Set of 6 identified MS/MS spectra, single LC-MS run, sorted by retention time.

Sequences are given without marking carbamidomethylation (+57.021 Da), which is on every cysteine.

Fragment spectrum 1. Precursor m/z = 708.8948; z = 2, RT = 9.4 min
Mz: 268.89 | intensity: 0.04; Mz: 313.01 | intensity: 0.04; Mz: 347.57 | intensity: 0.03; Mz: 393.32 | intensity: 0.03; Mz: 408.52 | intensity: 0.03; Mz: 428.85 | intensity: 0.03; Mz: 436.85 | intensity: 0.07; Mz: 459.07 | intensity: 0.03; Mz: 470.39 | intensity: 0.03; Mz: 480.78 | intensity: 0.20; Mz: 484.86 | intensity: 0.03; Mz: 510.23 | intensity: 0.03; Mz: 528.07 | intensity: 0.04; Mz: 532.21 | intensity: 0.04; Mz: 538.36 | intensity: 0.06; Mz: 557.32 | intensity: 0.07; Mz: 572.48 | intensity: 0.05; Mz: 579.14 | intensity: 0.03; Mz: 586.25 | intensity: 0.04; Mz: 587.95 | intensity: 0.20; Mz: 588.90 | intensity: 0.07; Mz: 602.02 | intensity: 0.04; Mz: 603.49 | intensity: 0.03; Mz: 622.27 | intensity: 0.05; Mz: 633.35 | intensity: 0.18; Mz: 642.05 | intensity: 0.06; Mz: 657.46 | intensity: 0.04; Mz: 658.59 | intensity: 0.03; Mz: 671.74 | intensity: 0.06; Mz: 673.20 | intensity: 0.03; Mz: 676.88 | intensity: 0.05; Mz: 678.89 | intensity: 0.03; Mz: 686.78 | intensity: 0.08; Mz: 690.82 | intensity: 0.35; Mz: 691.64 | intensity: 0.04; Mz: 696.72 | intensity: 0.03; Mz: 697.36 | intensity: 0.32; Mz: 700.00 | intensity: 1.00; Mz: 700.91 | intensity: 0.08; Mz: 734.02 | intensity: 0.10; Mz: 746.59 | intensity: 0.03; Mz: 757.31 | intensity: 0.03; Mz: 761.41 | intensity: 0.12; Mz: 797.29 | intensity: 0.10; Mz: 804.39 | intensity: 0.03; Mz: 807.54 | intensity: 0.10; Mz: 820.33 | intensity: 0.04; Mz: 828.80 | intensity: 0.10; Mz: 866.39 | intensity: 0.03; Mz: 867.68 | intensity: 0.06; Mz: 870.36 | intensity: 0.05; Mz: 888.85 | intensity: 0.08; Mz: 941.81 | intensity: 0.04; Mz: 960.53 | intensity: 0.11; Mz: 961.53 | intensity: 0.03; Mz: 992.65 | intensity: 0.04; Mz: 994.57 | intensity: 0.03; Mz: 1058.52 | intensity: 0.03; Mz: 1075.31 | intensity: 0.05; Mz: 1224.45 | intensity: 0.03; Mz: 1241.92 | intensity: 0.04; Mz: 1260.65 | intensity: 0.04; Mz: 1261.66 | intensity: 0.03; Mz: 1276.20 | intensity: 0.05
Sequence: ELVDAQKTGKTAR
How sure: 99%
Monoisotopic mass: 1415.7732 Da; From protein: Putative membrane-anchored protein (C8U37_1138, A0A2T5III2)
Ion assignments: 700.00 is precursor-H2O^2, 480.78 is y9^2, 587.95 is y11^2, 633.35 is y6, 761.41 is y7, 960.53 is y9, 532.21 is y5, 510.23 is b5-H2O, 961.53 is y9 13C, 1058.52 is y10-NH3

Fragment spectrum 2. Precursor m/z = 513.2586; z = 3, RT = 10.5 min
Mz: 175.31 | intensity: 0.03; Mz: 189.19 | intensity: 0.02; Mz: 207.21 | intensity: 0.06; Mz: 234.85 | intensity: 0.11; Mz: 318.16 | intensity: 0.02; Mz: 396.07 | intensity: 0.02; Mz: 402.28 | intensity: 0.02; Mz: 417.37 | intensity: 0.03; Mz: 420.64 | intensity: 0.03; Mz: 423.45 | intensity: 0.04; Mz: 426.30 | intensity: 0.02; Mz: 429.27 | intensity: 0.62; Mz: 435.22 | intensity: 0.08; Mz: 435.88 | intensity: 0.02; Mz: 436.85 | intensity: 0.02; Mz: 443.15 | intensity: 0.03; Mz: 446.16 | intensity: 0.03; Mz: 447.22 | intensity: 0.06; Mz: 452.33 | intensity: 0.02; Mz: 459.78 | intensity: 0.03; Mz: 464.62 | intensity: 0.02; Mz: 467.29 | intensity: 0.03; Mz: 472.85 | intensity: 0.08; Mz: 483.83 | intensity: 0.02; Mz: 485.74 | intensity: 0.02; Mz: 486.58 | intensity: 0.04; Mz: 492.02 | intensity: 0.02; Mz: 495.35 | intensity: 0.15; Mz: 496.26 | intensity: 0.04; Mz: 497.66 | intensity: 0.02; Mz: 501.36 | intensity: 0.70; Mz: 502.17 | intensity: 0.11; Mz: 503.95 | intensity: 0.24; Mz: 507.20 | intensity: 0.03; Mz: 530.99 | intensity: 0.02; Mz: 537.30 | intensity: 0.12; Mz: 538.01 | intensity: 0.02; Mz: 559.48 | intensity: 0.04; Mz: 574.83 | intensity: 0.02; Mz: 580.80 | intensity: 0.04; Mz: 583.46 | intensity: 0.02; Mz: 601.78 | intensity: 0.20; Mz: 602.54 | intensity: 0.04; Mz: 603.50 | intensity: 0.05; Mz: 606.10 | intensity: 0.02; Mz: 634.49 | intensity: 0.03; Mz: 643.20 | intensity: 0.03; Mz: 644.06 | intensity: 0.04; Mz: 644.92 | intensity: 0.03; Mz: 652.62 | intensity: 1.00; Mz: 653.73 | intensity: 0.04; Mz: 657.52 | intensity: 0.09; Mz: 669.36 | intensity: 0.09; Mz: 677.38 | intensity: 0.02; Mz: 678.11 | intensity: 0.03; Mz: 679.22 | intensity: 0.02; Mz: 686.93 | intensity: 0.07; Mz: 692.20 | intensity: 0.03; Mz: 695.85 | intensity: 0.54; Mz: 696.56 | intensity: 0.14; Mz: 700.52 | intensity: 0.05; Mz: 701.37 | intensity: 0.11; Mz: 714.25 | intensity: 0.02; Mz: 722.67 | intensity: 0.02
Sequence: FSTEEQREEVKR
How sure: 99%
Monoisotopic mass: 1536.7532 Da; From protein: Alpha-1,4 glucan phosphorylase (C8U37_105122, A0A2T5IN29)
Ion assignments: 652.62 is y10^2, 695.85 is y11^2, 601.78 is y9^2, 495.35 is b8-H2O^2, 537.30 is y8^2, 472.85 is y7^2, 402.28 is y3

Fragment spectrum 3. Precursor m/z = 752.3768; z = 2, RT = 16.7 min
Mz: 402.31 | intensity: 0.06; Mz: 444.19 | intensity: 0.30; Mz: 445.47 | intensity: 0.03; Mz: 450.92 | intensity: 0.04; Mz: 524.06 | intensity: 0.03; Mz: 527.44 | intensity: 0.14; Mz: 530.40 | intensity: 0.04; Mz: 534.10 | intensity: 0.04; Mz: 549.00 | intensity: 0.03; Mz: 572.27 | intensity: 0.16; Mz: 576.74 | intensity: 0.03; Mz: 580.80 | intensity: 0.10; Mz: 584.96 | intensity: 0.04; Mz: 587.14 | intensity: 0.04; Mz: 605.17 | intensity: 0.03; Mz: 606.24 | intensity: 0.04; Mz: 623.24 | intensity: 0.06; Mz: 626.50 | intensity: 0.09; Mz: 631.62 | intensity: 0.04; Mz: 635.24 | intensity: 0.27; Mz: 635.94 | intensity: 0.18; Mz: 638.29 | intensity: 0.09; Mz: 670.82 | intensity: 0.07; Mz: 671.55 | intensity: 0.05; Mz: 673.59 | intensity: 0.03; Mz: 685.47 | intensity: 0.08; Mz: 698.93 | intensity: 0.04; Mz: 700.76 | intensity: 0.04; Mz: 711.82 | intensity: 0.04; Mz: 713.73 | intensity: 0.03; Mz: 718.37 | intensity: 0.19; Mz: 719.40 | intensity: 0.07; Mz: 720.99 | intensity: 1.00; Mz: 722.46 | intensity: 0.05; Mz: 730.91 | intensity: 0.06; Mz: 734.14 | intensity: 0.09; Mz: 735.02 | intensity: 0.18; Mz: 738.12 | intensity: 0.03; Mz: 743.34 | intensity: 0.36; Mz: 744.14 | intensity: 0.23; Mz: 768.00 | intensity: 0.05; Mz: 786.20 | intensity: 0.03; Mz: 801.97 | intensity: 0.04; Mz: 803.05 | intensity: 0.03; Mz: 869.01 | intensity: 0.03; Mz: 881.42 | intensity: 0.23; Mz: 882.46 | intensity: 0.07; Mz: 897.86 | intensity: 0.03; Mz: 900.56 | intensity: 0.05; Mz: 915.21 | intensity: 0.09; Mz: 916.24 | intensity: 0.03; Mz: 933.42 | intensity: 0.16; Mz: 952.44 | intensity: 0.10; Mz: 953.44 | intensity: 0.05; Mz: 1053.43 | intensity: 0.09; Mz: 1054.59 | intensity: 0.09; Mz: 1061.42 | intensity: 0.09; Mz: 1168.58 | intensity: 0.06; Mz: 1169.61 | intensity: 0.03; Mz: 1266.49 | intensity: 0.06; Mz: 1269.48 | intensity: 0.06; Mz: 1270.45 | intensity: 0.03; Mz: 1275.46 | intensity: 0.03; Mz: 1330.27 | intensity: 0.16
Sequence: YATDTAYSTKLNR
How sure: 99%
Monoisotopic mass: 1502.7365 Da; From protein: Peptidoglycan hydrolase (C8U37_109147, A0A2T5IKN3)
Ion assignments: 743.34 is precursor-H2O^2, 635.24 is y11^2, 881.42 is y7, 718.37 is y6, 527.44 is y9^2, 952.44 is y8, 1053.43 is y9, 626.50 is y11-H2O^2, 882.46 is y7 13C, 719.40 is y6 13C, 670.82 is y12^2, 1269.48 is y11, 1168.58 is y10, 623.24 is b6, 402.31 is y3, 953.44 is y8 13C, 530.40 is y4, 534.10 is b5-H2O, 786.20 is b7, 524.06 is a5, 1270.45 is y11 13C, 1169.61 is y10 13C, 605.17 is b6-H2O

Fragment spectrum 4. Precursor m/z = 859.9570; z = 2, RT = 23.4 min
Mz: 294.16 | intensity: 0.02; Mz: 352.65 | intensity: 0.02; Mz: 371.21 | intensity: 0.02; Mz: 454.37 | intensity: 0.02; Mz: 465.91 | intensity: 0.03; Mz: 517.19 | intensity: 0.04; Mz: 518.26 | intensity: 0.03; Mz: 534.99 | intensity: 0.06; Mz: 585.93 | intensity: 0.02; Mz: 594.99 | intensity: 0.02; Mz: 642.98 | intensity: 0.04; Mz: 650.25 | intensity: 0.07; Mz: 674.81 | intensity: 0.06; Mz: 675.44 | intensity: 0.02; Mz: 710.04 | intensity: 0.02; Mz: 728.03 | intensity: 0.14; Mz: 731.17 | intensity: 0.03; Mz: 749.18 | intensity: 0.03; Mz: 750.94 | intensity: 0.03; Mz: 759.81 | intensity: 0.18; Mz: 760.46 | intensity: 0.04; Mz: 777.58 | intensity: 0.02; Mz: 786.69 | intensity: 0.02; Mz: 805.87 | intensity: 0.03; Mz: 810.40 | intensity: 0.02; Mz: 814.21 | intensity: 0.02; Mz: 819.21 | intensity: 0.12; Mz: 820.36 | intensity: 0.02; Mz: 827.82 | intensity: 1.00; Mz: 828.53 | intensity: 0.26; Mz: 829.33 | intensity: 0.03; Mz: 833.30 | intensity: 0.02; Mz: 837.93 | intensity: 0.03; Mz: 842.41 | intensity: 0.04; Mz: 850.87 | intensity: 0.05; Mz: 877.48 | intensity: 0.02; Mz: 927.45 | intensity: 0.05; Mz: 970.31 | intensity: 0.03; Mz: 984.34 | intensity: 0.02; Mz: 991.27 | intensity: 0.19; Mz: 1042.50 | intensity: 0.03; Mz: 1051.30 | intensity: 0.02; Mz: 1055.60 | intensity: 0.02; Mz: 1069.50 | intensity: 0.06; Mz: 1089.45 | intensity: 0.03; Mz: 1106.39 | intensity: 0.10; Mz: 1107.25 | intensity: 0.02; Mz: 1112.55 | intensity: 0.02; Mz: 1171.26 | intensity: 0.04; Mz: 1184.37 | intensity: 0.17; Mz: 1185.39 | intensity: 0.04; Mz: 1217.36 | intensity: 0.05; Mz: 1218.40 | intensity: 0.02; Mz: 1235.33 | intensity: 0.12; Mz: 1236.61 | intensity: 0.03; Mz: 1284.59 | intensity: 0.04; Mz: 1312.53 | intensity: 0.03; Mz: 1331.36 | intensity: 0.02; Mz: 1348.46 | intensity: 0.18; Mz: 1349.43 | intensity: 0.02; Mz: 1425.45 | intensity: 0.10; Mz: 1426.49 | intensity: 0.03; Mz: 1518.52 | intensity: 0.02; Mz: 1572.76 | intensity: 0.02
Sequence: TVGIIEDNKVDQIM[+15.9949]K
How sure: 99%
Monoisotopic mass: 1717.8920 Da; From protein: Aldehyde-alcohol dehydrogenase (C8U37_1337, A0A2T5I843)
Ion assignments: 991.27 is y8, 759.81 is y13^2, 1348.46 is y11, 1184.37 is b11, 728.03 is b7, 1235.33 is y10, 1106.39 is y9, 1425.45 is b13, 650.25 is y5, 674.81 is y11^2, 1069.50 is b10, 534.99 is y4, 850.87 is precursor-H2O^2, 1217.36 is y10-H2O, 842.41 is b8, 1185.39 is b11 13C, 517.19 is y4-H2O, 1426.49 is b13 13C, 465.91 is b5-H2O, 1312.53 is b12, 749.18 is y6, 970.31 is b9, 1572.76 is b14, 1349.43 is y11 13C, 1107.25 is y9 13C

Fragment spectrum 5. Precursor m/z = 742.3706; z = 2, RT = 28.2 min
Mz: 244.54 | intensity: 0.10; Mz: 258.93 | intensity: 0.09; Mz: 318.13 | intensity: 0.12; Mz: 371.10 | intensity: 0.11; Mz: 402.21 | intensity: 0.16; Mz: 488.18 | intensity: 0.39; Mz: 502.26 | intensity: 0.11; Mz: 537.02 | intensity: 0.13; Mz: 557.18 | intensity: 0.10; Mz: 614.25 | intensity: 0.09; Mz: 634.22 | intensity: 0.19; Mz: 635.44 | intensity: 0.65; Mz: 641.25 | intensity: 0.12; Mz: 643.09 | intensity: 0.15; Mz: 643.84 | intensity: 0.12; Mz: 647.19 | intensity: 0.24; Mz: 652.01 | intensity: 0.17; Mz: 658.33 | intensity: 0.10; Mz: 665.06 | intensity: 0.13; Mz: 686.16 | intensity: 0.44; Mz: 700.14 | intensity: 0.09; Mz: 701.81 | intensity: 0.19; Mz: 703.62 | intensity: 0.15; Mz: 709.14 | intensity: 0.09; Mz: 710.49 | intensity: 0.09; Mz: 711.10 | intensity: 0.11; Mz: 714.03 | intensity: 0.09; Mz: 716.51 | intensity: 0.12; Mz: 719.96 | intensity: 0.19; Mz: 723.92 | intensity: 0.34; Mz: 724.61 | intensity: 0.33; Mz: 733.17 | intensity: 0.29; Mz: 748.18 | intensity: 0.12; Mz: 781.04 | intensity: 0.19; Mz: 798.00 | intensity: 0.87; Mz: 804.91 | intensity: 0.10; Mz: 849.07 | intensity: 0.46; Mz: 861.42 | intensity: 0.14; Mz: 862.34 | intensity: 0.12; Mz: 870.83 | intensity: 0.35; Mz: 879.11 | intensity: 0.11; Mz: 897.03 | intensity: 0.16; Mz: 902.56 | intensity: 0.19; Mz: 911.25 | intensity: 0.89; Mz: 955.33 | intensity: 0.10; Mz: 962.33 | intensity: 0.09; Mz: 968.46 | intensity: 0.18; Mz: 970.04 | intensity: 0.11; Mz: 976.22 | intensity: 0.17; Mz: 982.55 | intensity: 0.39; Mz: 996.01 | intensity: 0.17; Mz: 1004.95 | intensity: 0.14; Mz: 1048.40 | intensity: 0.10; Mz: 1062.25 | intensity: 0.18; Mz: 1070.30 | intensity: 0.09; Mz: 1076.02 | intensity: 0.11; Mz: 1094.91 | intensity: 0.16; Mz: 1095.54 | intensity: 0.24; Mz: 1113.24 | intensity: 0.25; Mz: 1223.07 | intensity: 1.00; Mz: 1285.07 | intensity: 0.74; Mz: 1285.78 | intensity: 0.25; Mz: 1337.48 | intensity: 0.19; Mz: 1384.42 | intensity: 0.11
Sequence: VVGDMALYM[+15.9949]VQNK
How sure: 99%
Monoisotopic mass: 1482.7211 Da; From protein: Pyruvate carboxylase (C8U37_10548, A0A2T5IMW3)
Ion assignments: 911.25 is y7, 798.00 is y6, 635.44 is y5, 849.07 is b8, 686.16 is b7, 982.55 is y8, 488.18 is y4, 733.17 is precursor-H2O^2, 1113.24 is y9, 1095.54 is b10, 1337.48 is b12, 643.09 is y11^2, 502.26 is b5, 371.10 is b4, 1384.42 is y12, 557.18 is y9^2

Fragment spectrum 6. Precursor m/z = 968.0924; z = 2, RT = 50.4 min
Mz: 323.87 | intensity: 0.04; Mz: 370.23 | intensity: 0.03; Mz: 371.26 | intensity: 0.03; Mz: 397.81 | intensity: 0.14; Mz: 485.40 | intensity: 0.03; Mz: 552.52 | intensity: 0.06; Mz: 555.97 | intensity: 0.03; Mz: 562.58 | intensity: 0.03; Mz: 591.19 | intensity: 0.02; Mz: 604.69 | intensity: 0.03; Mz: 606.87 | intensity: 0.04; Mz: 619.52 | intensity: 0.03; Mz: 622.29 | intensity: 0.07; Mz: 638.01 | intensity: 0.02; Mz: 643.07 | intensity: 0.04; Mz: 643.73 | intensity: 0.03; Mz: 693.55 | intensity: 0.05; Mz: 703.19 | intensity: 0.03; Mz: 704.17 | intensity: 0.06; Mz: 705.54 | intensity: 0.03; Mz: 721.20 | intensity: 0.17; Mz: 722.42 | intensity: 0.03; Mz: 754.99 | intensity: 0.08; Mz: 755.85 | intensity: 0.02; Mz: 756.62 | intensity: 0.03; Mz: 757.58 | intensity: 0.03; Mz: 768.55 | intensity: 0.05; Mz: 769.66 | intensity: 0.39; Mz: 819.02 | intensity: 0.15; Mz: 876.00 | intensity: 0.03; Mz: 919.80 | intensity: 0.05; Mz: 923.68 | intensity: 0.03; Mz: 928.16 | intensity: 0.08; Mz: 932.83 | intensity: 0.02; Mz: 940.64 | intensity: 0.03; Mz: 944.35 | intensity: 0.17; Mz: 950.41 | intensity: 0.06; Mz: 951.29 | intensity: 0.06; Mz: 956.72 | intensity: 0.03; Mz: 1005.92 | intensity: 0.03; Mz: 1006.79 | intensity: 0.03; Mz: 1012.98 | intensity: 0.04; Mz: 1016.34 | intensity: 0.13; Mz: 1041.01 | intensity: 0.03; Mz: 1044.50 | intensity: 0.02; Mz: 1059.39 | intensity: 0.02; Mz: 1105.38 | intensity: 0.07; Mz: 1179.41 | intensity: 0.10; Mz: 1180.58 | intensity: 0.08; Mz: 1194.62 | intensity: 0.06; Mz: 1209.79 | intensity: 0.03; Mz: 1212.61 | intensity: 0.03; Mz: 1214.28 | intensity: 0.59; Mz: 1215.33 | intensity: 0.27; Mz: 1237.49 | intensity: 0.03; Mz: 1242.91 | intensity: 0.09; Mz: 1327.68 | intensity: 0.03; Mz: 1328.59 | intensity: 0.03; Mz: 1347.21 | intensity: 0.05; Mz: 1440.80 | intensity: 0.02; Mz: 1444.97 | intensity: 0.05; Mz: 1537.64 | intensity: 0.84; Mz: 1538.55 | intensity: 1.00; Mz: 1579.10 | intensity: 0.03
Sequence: LANVPILPVVYQGPLTLK
How sure: 90%
Monoisotopic mass: 1934.1605 Da; From protein: 1-acyl-sn-glycerol-3-phosphate acyltransferase (C8U37_10917, A0A2T5IKB8)
Ion assignments: 1538.55 is y14 13C, 1537.64 is y14, 1214.28 is y11, 769.66 is y14^2, 1215.33 is y11 13C, 721.20 is b7, 819.02 is y15^2, 397.81 is b4, 1016.34 is b10, 1179.41 is b11, 1180.58 is b11 13C, 704.17 is b7-NH3, 703.19 is b7-H2O, 1327.68 is y12, 591.19 is b6-NH3

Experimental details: Material from Trichococcus patagoniensis was analysed. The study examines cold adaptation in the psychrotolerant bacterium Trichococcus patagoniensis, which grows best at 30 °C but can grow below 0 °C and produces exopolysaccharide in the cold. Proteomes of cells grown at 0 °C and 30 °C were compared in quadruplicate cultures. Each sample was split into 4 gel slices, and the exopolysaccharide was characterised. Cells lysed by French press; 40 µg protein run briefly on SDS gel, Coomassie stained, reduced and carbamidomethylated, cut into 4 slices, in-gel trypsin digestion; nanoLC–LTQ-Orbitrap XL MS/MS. Conditions of this sample: strain: DSM 18806T; material: cells; treatment: growth at 30 °C; extract: French press lysate, in-gel tryptic digest; fraction: gel slice d. The digesting enzyme was trypsin. Fragment ions were generated by CID. Low-resolution MS/MS; allow 0.5 m/z on fragment masses.